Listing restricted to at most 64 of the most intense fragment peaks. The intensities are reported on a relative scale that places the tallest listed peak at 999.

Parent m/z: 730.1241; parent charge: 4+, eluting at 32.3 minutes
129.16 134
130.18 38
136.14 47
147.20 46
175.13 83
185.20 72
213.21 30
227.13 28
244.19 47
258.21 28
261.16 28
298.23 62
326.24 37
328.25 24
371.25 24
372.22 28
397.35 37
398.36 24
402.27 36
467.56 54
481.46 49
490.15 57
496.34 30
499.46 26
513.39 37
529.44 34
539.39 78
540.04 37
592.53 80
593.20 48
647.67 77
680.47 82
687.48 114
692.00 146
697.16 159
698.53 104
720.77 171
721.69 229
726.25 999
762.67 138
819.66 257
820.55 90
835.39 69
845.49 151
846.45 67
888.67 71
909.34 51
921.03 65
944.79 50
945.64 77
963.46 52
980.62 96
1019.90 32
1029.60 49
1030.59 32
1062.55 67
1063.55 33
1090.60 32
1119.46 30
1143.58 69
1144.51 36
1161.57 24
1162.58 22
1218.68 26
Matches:
1. RSATINSDIANHNMVSEVPPERPNIR - near certain, 99%
Modified residues: none
Molecular formula: C121H201N41O41S
Calculated monoisotopic mass: 2916.4624 Da
Precursor mass error: +1.7 ppm
Protein's organism: Mus musculus
Measured neutral mass: 2916.467 Da
Stretches of unproven order: R1-S2, A3-I5, N6-D8, V15-E17, V18-R22, N24-I25
Interpreted peaks:
129.16 → a1
175.13 → y1
227.13 → b2-NH3
244.19 → b2
298.23 → b3-NH3
402.27 → y3
499.46 → y4
529.44 → b5
692.00 → y18(3+)
697.16 → y12(2+)
762.67 → y13(2+)
819.66 → y14(2+)
845.49 → b8
846.45 → b8 iso1
921.03 → b17(2+)
980.62 → y17(2+)
1029.60 → b10
1030.59 → b10 iso1
1143.58 → b11
1144.51 → b11 iso1

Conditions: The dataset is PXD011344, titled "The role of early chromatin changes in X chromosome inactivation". Biological source: Mus musculus. Sample details: strain: TX1072 female embryonic stem cell line or derived clone; material: embryonic stem cell nuclear extract; extract: anti-FLAG immunoprecipitation, on-bead digest. The protease here was trypsin. Which instrument and fragmentation? Orbitrap Fusion and HCD. Fragment tolerance: 0.5 m/z.